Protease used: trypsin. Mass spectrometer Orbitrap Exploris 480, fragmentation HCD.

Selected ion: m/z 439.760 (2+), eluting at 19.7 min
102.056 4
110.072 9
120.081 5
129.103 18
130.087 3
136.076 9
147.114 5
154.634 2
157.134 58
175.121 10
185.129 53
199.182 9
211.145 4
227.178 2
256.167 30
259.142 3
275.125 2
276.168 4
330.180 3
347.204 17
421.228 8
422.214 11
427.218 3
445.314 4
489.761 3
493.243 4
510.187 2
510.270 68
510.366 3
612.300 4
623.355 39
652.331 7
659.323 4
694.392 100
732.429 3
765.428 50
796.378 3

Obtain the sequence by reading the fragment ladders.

From precursor m/z 439.760 and charge 2+, the neutral mass comes to 877.505 Da.

Take water plus a proton (19.018) as the start and read the y series from the C-terminus:
y1 175.121: +156.103 = R
y2 276.168: +101.047 = T
y3 347.204: +71.036 = A
y4 510.270: +163.066 = Y
y5 623.355: +113.085 = L/I
y6 694.392: +71.037 = A
y7 765.428: +71.036 = A
From the last y ion to the whole peptide (MH+): 113.08 = L/I

From the N-terminus, the b series, with one proton (1.007) as its origin:
b2 185.129: +184.122 = a gap that could be A + L/I
b3 256.167: +71.038 = A

The assignment is LAALYATR, and calculation gives its mass as 877.502 Da. The masses do not tell L from I, so that choice is not read from the ladders.

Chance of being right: 99%
Peak assignments:
  694.392 y6
  510.270 y4
  157.134 a2
  185.129 b2
  765.428 y7
  623.355 y5
  256.167 b3
  347.204 y3
  175.121 y1
  136.076 Y immonium
  493.243 y4-NH3
  276.168 y2
  330.180 y3-NH3
  259.142 y2-NH3